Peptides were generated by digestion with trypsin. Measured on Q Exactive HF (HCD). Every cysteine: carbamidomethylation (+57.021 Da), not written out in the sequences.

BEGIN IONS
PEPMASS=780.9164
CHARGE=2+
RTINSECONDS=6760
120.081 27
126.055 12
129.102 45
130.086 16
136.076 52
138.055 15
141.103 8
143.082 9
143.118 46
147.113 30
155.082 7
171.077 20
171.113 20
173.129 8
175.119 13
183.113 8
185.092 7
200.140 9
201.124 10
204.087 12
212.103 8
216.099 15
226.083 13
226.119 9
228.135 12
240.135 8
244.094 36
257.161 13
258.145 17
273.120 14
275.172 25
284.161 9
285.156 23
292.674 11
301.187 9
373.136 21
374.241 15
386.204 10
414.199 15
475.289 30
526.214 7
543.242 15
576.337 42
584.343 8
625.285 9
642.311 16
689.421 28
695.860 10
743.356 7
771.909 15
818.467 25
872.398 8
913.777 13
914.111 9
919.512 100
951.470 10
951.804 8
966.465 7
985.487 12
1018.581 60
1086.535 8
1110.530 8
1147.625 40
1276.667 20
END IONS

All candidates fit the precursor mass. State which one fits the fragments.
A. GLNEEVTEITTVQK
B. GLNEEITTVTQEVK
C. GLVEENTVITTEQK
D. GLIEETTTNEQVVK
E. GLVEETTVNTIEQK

A, that is, GLNEEVTEITTVQK. Matched ions (b and y): 21 for A, 9 for B, 8 for C, 3 for D and 4 for E.

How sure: very strong
Assignments: 129.102 y_1-H2O, 130.086 y_1-NH3, 143.118 a_2, 147.113 y_1, 171.113 b_2, 173.129 VT-CO internal, 183.113 VT-H2O internal, 200.140 LN-CO internal, 201.124 VT internal, 216.099 NE-CO internal, 226.083 NE-H2O internal, 228.135 LN internal, 244.094 NE internal, 257.161 a_3, 258.145 y_2-NH3, 275.172 y_2, 285.156 b_3, 373.136 NEE internal, 374.241 y_3, 386.204 a_4, 414.199 b_4, 475.289 y_4, 526.214 b_5-NH3, 543.242 b_5, 576.337 y_5, 625.285 b_6-NH3, 642.311 b_6, 689.421 y_6, 695.860 y_12++, 743.356 b_7, 771.909 prec-H2O++, 818.467 y_7, 872.398 b_8, 919.512 y_8, 985.487 b_9, 1018.581 y_9, 1086.535 b_10, 1147.625 y_10, 1276.667 y_11